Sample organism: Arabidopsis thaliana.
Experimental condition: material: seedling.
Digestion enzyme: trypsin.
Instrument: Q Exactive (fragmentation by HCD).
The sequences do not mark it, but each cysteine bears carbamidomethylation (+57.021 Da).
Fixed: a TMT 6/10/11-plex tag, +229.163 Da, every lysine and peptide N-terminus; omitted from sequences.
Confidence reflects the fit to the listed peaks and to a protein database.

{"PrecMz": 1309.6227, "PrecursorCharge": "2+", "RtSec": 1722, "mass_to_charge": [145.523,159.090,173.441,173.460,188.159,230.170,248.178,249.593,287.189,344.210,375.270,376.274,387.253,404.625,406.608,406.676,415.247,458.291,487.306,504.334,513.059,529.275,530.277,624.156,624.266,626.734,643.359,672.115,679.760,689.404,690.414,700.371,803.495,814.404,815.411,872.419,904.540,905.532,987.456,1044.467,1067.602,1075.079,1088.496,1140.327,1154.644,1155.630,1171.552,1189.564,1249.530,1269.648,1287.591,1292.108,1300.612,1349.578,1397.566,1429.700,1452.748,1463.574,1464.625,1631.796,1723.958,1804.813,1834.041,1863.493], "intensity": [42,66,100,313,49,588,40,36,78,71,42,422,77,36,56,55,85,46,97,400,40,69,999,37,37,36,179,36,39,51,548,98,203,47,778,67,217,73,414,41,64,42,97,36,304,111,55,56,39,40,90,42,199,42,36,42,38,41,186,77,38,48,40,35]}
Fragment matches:
  159.090 immonium W
  230.170 whole tag
  287.189 b1
  344.210 b2
  376.274 y1
  387.253 a3
  415.247 b3
  487.306 y2-17
  504.334 y2
  529.275 internal TLWQ
  530.277 b4
  643.359 b5
  690.414 y3
  700.371 b6
  803.495 y4
  815.411 b7
  872.419 b8
  904.540 y5
  987.456 b9
  1067.602 y6
  1088.496 b10
  1154.644 y7
  1171.552 b11-18
  1189.564 b11
  1269.648 y8
  1300.612 prec-18^2
  1349.578 b12
  1429.700 y9
  1464.625 b13
  1631.796 y11
Candidate: GGADLGN[+0.9840]GDTTCDSYTLWQK
How sure: 99%
Calculated monoisotopic mass: 2617.2372 Da; Error: -2.4 ppm; Bonds covered: 19 of 19; Precursor neutral mass: 2617.231 Da; Residues the ladder does not order: none